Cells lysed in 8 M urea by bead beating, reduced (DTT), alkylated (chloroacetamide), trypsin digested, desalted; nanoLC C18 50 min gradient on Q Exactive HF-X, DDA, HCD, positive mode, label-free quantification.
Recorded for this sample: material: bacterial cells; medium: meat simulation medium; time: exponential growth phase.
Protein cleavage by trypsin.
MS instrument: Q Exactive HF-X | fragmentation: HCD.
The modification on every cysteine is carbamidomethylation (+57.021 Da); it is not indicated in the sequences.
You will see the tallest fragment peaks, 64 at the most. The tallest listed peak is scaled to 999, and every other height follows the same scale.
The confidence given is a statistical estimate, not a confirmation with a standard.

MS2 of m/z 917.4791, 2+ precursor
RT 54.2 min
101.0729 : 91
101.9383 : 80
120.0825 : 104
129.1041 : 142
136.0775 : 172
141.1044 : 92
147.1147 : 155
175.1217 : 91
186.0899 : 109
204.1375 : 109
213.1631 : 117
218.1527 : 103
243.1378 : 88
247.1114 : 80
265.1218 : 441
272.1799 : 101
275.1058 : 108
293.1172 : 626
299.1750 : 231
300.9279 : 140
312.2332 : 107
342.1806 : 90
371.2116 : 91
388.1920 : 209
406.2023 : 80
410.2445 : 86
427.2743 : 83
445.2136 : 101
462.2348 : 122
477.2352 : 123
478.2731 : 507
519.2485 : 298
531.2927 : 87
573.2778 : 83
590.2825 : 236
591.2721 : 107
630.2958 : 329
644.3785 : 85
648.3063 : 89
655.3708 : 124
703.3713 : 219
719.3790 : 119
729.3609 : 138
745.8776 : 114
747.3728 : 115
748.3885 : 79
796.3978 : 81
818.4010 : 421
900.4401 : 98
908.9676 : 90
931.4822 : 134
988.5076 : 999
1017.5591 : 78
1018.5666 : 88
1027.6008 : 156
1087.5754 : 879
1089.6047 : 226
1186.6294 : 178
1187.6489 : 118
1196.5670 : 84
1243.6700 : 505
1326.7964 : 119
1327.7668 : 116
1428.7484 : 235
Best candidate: EYLGQGVVGIDLAGDEAK
Confidence: 99%
Precursor mass error: +15.3 ppm | Explained intensity: 65% | Precursor neutral mass: 1832.944 Da | Residues whose order the peaks leave open: E1-Y2, G4-Q5, G14-E16
Fragment annotation: 147.11 -> y1 +K | 218.15 -> y2 +A | 519.25 -> y5 +GDE | 590.28 -> y6 +A | 703.37 -> y7 +L | 818.40 -> y8 +D | 931.48 -> y9 +I | 988.51 -> y10 +G | 1087.58 -> y11 +V | 1243.67 -> y13 +GV | 1428.75 -> y15 +GQ | 293.12 -> b2 +EY | 406.20 -> b3 +L | 648.31 -> b6 +GQG | 747.37 -> b7 +V | 129.10 -> y1-H2O | 275.11 -> b2-H2O | 388.19 -> b3-H2O | 445.21 -> b4-H2O | 573.28 -> b5-H2O | 630.30 -> b6-H2O | 729.36 -> b7-H2O | 265.12 -> a2 | 719.38 -> a7 | 908.97 -> precursor-NH3(2+) | 186.09 -> GQ internal | 299.18 -> LGQ internal | 342.18 -> GQGV internal | 101.07 -> imm. Q | 136.08 -> imm. Y